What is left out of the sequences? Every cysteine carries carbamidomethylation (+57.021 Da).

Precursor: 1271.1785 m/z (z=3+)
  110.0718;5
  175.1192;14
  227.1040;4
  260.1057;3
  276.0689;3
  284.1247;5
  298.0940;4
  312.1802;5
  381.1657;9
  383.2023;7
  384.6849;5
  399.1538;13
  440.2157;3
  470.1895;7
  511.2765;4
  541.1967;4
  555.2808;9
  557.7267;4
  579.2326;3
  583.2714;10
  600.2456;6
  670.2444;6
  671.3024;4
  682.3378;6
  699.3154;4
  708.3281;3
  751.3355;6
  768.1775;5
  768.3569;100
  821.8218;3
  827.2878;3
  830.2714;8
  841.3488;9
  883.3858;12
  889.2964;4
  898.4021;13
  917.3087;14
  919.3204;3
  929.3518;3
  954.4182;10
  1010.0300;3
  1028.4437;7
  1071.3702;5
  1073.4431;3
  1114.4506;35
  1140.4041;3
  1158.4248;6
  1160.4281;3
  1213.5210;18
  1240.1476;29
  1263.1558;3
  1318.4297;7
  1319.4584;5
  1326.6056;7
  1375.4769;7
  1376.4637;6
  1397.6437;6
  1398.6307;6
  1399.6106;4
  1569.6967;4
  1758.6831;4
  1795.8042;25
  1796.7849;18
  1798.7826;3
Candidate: GWHCECSPGSCGPGLDCVPEGDALVCADPCQAHR [0.99]
Modifications: only the fixed ones
Chemical formula: C153H231N49O54S6
Calculated mass: 3810.5160 Da
Precursor error: -0.6 ppm
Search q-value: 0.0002
Protein: Uromodulin (UMOD, P07911)
Protein positions: 145-178
Organism: Homo sapiens
Measured neutral mass: 3810.514 Da
Peptide ends: one end was not made by the enzyme
Order not shown by the fragments: G1-H3, P13-L15, D16-V18, P19-E20, G21-D22, Q31-A32
Assignments: 175.1192 y1 | 312.1802 y2 | 511.2765 y4 | 671.3024 y5 | 768.3569 y6 | 384.6849 y6^2 | 883.3858 y7 | 954.4182 y8 | 1114.4506 y9 | 557.7267 y9^2 | 1213.5210 y10 | 1326.6056 y11 | 1397.6437 y12 | 699.3154 y12^2 | 1569.6967 y14 | 1795.8042 y16 | 898.4021 y16^2 | 1399.6106 y26^2 | 381.1657 b3 | 541.1967 b4 | 670.2444 b5 | 830.2714 b6 | 917.3087 b7 | 1071.3702 b9 | 1158.4248 b10 | 1318.4297 b11 | 1375.4769 b12 | 821.8218 b15^2 | 751.3355 y6-NH3 | 841.3488 y15-NH3^2 | 1140.4041 b10-H2O | 227.1040 internal PE | 260.1057 internal CV | 284.1247 internal PEG | 399.1538 internal PEGD | 470.1895 internal PEGDA | 583.2714 internal PEGDAL | 110.0718 imm. H

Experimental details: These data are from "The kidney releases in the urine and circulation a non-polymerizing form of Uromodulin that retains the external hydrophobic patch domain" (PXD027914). Material from Homo sapiens was analysed. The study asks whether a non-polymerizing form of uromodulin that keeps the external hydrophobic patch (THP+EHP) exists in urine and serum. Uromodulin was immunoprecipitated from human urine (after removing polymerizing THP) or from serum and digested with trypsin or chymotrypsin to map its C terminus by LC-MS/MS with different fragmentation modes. Conditions of this sample: material: urine; method: Orbitrap Exploris 480, FAIMS 3 compensation voltages, 180 min gradient. For digestion, trypsin was used. Which fragmentation method? HCD.